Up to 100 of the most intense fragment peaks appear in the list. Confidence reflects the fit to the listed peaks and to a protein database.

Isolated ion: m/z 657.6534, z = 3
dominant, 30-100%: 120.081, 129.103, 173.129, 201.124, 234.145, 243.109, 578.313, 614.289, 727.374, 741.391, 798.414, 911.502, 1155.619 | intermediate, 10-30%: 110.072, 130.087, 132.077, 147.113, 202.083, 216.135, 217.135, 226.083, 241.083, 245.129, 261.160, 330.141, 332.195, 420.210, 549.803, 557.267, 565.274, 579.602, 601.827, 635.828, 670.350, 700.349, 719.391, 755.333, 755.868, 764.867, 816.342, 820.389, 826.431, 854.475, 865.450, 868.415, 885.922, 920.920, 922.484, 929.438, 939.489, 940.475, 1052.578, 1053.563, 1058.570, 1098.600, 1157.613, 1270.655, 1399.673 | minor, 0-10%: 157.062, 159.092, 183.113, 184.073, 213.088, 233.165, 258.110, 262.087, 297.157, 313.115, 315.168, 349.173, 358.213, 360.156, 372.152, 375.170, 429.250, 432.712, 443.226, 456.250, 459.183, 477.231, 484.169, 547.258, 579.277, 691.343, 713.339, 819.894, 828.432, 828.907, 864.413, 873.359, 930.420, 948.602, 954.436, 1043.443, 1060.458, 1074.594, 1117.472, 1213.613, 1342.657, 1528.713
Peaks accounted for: 147.113 [y_1 +K]; 234.145 [y_2 +S]; 349.173 [y_3 +D]; 420.210 [y_4 +A]; 614.289 [y_5 +H[+57.0215]]; 727.374 [y_6 +I]; 798.414 [y_7 +A]; 911.502 [y_8 +I]; 456.250 [y_8++]; 1058.570 [y_9 +F]; 1155.619 [y_10 +P]; 578.313 [y_10++]; 1270.655 [y_11 +D]; 635.828 [y_11++]; 1399.673 [y_12 +E]; 700.349 [y_12++]; 764.867 [y_13++ +E]; 828.907 [y_14++ +Q]; 885.922 [y_15++ +N]; 929.438 [y_16++ +S]; 201.124 [b_2 +IS]; 315.168 [b_3 +N]; 443.226 [b_4 +Q]; 816.342 [b_7 +EED]; 1060.458 [b_9 +PF]; 129.103 [y_1-H2O]; 130.087 [y_1-NH3]; 216.135 [y_2-H2O]; 691.343 [y_12-H2O++]; 755.868 [y_13-H2O++]; 819.894 [y_14-H2O++]; 820.389 [y_14-NH3++]; 920.920 [y_16-NH3++]; 183.113 [b_2-H2O]; 297.157 [b_3-H2O]; 1043.443 [b_9-NH3]; 173.129 [a_2]; 184.073 [int. SN-H2O]; 202.083 [int. SN]; 213.088 [int. DP]; 217.135 [int. PF-CO]; 233.165 [int. FI-CO]; 243.109 [int. NQ]; 245.129 [int. PF]; 258.110 [int. QE]; 261.160 [int. FI]; 330.141 [int. SNQ]; 332.195 [int. FIA]; 358.213 [int. PFI]; 360.156 [int. DPF]; 372.152 [int. NQE]; 429.250 [int. PFIA]; 459.183 [int. SNQE]; 110.072 [Imm-H]; 120.081 [Imm-F]
Call: ISNQEEDPFIAIH[+57.0215]ADSK (prob. 0.70)
Observed mass: 1969.938 Da

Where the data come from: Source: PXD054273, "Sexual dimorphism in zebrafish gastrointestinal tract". Taxonomy: Danio rerio. Sample conditions: material: gastrointestinal tract. The protease used was trypsin. Instrument: Q Exactive HF; fragmentation: HCD.